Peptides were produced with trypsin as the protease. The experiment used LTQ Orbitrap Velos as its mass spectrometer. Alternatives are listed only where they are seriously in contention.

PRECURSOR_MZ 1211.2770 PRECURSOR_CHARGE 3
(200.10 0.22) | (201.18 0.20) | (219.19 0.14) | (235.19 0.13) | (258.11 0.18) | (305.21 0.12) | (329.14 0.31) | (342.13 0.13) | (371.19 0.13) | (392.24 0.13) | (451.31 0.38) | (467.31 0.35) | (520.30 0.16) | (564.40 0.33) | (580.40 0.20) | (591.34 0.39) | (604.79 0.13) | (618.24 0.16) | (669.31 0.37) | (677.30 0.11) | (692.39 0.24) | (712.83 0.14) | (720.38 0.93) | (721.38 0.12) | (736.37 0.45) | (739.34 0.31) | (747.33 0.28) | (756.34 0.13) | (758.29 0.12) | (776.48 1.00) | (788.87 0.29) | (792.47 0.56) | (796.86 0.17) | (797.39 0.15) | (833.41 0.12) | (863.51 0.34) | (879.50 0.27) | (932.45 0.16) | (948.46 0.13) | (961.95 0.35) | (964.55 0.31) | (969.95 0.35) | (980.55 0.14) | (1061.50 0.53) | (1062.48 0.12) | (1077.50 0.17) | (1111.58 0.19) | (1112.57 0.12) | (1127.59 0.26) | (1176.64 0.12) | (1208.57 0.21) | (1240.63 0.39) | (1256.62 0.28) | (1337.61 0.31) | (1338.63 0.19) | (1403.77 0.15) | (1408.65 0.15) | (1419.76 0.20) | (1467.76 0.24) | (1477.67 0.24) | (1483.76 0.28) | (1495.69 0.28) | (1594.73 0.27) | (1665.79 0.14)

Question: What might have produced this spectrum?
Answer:
  [iTRAQ8plex]-SAGAEPDEFEASVAQELLNLEM[Dioxidation]TSPDLK[iTRAQ8plex] (0.90)

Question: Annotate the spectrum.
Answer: 200.10 = int AQ, 258.11 = int QE, 305.21 = intact tag, 329.14 = int AQE, 342.13 = int EPD, 371.19 = int QEL, 392.24 = b1, 451.31 = y1, 520.30 = b3, 564.40 = y2, 591.34 = b4, 692.39 = a5, 720.38 = b5, 776.48 = y4, 863.51 = y5, 932.45 = b7, 964.55 = y6, 1061.50 = b8, 1112.57 = y17++, 1127.59 = y7, 1208.57 = b9, 1256.62 = y8, 1337.61 = b10, 1408.65 = b11, 1477.67 = b12-H2O, 1483.76 = y10, 1495.69 = b12, 1594.73 = b13, 1665.79 = b14

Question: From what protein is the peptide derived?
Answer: 40S ribosomal protein S7 (PHATRDRAFT_31073, B7GDN5), residues 9 to 36.